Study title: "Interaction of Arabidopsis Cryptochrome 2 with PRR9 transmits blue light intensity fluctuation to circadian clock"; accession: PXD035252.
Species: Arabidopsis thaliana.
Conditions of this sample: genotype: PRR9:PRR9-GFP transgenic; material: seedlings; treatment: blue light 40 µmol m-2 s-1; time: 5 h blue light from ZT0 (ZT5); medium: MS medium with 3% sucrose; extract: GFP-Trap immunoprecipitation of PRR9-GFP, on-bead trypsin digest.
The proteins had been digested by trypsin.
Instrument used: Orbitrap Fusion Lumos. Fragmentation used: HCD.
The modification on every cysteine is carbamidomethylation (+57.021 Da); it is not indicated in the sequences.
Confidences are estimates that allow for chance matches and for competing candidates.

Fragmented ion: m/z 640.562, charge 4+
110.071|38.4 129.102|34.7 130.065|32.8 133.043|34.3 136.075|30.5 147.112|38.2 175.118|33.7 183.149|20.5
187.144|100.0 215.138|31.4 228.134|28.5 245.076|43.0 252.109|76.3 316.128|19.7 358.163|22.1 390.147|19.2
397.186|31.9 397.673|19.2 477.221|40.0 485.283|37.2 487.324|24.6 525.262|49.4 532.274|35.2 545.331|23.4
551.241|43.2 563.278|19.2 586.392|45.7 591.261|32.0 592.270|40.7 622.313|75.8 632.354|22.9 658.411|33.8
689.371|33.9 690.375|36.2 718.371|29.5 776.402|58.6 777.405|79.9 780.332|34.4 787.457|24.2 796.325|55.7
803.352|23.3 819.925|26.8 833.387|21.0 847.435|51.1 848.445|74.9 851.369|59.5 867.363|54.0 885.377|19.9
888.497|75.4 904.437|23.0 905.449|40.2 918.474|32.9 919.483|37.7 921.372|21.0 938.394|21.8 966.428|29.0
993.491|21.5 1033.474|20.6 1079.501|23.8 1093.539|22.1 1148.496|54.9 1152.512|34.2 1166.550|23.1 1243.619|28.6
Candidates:
1. HNPQNCGLSQHLEDEDVVQIVK (0.90)
PTMs: only the fixed ones
Molecular formula: C107H171N33O38S
Calculated monoisotopic mass: 2558.2183 Da
Explained intensity: 19%
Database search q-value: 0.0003
From protein: Developmentally-regulated G-protein 1 (DRG1, Q9LQK0)
Location: 345-366
Neutral mass: 2558.219 Da
Explained peaks:
- 147.112: y1
- 487.324: y4
- 586.392: y5
- 776.402: y13^2+
- 819.925: y14^2+
- 252.109: b2
- 477.221: b4
- 591.261: b5
- 129.102: y1-18
- 110.071: imm H
- 133.043: imm C(cam)